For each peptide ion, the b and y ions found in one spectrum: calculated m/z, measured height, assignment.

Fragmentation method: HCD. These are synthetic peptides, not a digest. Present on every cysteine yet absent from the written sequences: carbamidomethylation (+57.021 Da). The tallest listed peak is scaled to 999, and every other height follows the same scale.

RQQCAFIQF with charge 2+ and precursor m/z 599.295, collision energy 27
791.362(999) b(6),
904.446(889) b(7),
644.293(340) b(5),
294.145(240) y(2),
1032.504(170) b(8),
396.185(160) b(6)(2+),
322.650(130) b(5)(2+),
166.086(120) y(1),
452.727(70) b(7)(2+),
573.256(50) b(4),
407.229(40) y(3),
413.226(30) b(3),
287.132(20) b(4)(2+),
516.756(20) b(8)(2+),
285.167(10) b(2)

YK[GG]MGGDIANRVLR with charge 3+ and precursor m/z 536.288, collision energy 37
601.327(999) y(11)(2+),
535.807(450) y(10)(2+),
421.272(340) y(7)(2+),
136.074(290) imm Y,
175.119(150) y(1),
722.396(150) y(12)(2+),
507.296(40) y(9)(2+),
387.271(30) y(3),
406.208(30) b(2),
288.203(20) y(2),
364.730(20) y(6)(2+),
537.249(20) b(3),
478.785(10) y(8)(2+),
728.453(10) y(6),
841.537(10) y(7)

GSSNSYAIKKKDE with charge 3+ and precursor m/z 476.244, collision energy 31
641.836(999) y(11)(2+),
598.320(330) y(10)(2+),
541.298(280) y(9)(2+),
145.061(160) b(2),
647.372(150) y(5),
831.493(110) y(7),
497.782(100) y(8)(2+),
519.277(100) y(4),
148.060(80) y(1),
391.182(80) y(3),
416.250(60) y(7)(2+),
760.456(60) y(6),
685.352(50) y(12)(2+)

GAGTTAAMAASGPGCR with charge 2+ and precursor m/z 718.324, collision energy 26
906.392(999) y(9),
775.352(969) y(8),
977.429(949) y(10),
704.314(799) y(7),
633.277(649) y(6),
546.245(569) y(5),
1048.466(490) y(11),
1149.514(300) y(12),
489.224(250) y(4),
530.257(160) b(7),
661.297(140) b(8),
732.334(140) b(9),
287.135(130) b(4),
803.372(130) b(10),
459.220(120) b(6),
890.404(90) b(11),
388.183(80) b(5),
175.119(50) y(1),
575.261(30) y(12)(2+),
654.295(30) y(14)(2+),
947.425(30) b(12),
186.087(20) b(3),
129.066(10) b(2)

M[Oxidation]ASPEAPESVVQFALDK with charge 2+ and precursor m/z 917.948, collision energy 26
1232.652(999) y(11),
765.396(809) y(14)(2+),
1529.785(709) y(14),
219.080(639) b(2),
306.112(340) b(3),
603.244(310) b(6),
808.912(300) y(15)(2+),
1303.689(250) y(12),
532.207(100) b(5),
820.456(90) y(7),
721.388(80) y(6),
1616.817(80) y(15),
446.261(70) y(4),
616.830(70) y(11)(2+),
593.329(60) y(5),
375.224(50) y(3),
652.348(50) y(12)(2+),
1006.557(50) y(9),
262.140(40) y(2),
1432.732(40) y(13),
919.525(30) y(8),
1114.509(30) b(11),
147.113(20) y(1),
1015.440(20) b(10),
1135.599(20) y(10),
1242.567(20) b(12),
1389.635(20) b(13),
829.340(10) b(8),
1460.673(10) b(14)

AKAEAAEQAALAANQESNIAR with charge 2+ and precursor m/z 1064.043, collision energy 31
1073.533(999) y(10),
1257.655(824) y(12),
1328.692(699) y(13),
1002.496(674) y(9),
1186.617(612) y(11),
1456.750(450) y(14),
931.459(362) y(8),
1585.793(350) y(15),
1656.830(325) y(16),
941.469(287) b(10),
671.336(275) b(7),
542.293(250) b(6),
560.315(250) y(5),
471.256(237) b(5),
799.394(237) b(8),
1054.553(237) b(11),
870.432(225) b(9),
400.219(212) b(4),
175.119(200) y(1),
200.139(187) b(2),
1727.867(187) y(17),
246.156(162) y(2),
689.358(150) y(6),
817.416(150) y(7),
1125.590(150) b(12),
271.176(137) b(3),
1196.627(87) b(13),
1856.910(75) y(18),
359.240(62) y(3),
473.283(62) y(4),
1567.771(50) b(16),
1927.947(50) y(19),
1438.729(37) b(15),
537.270(25) y(10)(2+),
1028.525(25) y(20)(2+),
1310.670(25) b(14)

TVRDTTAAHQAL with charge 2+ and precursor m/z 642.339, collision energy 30
541.273(999) b(10)(2+),
576.791(659) b(11)(2+),
477.244(380) b(9)(2+),
816.421(370) b(8),
953.480(280) b(9),
468.257(100) y(4),
745.384(70) b(7),
331.198(60) y(3),
132.102(40) y(1),
357.224(20) b(3),
472.251(20) b(4),
539.294(20) y(5),
610.331(10) y(6),
674.347(10) b(6)

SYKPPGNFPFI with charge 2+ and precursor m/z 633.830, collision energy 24
888.461(999) y(8),
891.436(999) b(8),
376.223(859) y(3),
1016.556(380) y(9),
494.748(190) b(9)(2+),
744.367(190) b(7),
251.103(140) b(2),
568.282(140) b(10)(2+),
1135.557(140) b(10),
379.198(130) b(3),
446.222(130) b(8)(2+),
523.292(130) y(4),
508.782(80) y(9)(2+),
132.102(70) y(1),
279.170(60) y(2),
476.250(60) b(4),
791.409(60) y(7),
573.303(30) b(5),
590.313(30) y(10)(2+)

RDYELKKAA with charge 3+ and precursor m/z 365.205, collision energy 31
272.135(999) b(2),
435.199(639) b(3),
564.241(629) b(4),
289.187(280) y(3),
417.282(280) y(4),
805.420(220) b(6),
677.325(130) b(5),
265.687(110) y(5)(2+),
502.780(70) b(8)(2+),
530.366(60) y(5),
161.092(40) y(2),
467.261(40) b(7)(2+),
659.409(10) y(6)

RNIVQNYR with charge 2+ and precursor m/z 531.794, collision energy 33
175.119(999) y(1),
906.479(759) y(7),
725.405(480) b(6),
483.304(420) b(4),
611.362(320) b(5),
792.436(290) y(6),
679.352(220) y(5),
384.235(160) b(3),
580.284(160) y(4),
452.225(120) y(3),
888.469(100) b(7),
338.182(90) y(2),
271.151(80) b(2),
306.185(60) b(5)(2+)